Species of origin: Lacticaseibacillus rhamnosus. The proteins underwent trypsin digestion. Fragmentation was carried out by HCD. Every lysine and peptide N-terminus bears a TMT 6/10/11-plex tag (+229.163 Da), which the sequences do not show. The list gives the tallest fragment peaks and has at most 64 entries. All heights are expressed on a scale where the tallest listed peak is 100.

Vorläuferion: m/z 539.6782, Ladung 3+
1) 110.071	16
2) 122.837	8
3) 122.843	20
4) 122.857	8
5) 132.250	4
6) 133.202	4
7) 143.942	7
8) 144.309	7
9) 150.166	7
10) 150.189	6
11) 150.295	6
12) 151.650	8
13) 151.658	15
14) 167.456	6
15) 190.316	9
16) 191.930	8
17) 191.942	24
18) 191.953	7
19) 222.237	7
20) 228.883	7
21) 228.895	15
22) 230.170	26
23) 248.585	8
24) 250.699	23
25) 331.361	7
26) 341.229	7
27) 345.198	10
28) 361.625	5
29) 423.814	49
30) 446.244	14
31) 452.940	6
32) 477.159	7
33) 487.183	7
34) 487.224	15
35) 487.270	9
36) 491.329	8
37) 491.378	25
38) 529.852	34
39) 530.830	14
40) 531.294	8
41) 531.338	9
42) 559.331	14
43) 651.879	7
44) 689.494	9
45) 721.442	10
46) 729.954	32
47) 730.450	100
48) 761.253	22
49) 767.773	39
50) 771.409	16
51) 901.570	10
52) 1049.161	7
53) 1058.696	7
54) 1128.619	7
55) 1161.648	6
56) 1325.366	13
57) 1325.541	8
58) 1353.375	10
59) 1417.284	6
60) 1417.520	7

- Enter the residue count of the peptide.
  Residues: 8.

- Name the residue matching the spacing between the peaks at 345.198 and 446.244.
  The match is threonine (T): gap 101.046, residue mass 101.048.

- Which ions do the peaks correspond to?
  y3++ = 423.814 | y5+ = 1058.696 | y5++ = 529.852 | b1+ = 345.198 | b2+ = 446.244 | b3+ = 559.331 | b5+ = 771.409 | a3+ = 531.338 | tag ion = 230.170

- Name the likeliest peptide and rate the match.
  DTIPDLKK, fairly high

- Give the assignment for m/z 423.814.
  It is y3++ at m/z 423.814: the last 3 residues (LKK), charge 2+.

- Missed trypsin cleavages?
  The count is 1, after K7.